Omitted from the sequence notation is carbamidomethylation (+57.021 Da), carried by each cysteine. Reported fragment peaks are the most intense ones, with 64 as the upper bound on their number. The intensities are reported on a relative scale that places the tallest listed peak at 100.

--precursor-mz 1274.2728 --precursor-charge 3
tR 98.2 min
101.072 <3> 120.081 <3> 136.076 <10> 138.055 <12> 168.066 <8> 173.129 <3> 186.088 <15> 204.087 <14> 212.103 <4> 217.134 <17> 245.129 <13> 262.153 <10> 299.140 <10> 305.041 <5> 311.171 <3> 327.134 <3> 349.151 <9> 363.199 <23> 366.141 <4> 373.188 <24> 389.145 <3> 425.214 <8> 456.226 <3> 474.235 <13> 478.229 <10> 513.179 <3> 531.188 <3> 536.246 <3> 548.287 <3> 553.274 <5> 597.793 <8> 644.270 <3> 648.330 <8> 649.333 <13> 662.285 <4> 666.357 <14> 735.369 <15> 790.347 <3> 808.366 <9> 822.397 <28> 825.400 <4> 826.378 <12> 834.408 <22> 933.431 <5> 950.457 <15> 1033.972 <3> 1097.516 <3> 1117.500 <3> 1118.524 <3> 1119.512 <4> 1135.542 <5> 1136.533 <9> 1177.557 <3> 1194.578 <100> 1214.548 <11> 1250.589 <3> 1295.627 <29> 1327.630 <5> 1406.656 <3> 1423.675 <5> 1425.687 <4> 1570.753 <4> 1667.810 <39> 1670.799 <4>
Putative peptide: GQYYGGSLPNVNQIGSGTMDLPFQTPFQSSGLDTSR selected as M+1
Certainty: 90%
Runners-up: none close
Modifications: none; Bond coverage: 18 of 35; Protein: CREB-regulated transcription coactivator 1 (CRTC1, Q6UUV9); Residues: 58-93; Taxon: Homo sapiens; Observed mass: 3819.797 Da (M+1 peak)
Fragment matches: y11 (1194.578), y15 (1667.810), y12 (1295.627), y8 (822.397), internal-PFQ (373.188), y3 (363.199), y15²⁺ (834.408), internal-PF-CO (217.134), y7 (735.369), y9 (950.457), b2 (186.088), internal-PNVNQI (666.357), y6 M+1 (649.333), internal-PFQT (474.235), internal-PF (245.129), b8 (826.378), imm. Y (136.076), y4 (478.229), y2 (262.153), internal-YY-CO (299.140), b3 (349.151), b8-H2O (808.366), b11 (1136.533), y11²⁺ (597.793), y6 (648.330), internal-PNVN (425.214), y13 (1423.675), y9-NH3 (933.431), internal-PNVNQ (553.274), internal-PN (212.103), y14 (1570.753), y15-H2O²⁺ (825.400), b11-NH3 (1119.512), imm. F (120.081), y13-NH3 (1406.656), internal-PNV (311.171), b12 (1250.589), imm. Q (101.072), internal-YY (327.134), b11-H2O (1118.524), y10 (1097.516), y11-NH3 (1177.557)

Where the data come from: The sample was prepared from Homo sapiens. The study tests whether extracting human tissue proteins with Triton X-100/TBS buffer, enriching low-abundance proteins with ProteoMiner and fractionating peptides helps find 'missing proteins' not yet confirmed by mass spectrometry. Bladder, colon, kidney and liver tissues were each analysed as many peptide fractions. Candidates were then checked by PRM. Experimental condition: material: kidney tissue; method: LC-MS/MS, Q Exactive HF. For digestion, trypsin was used. Precursor fragmentation: HCD.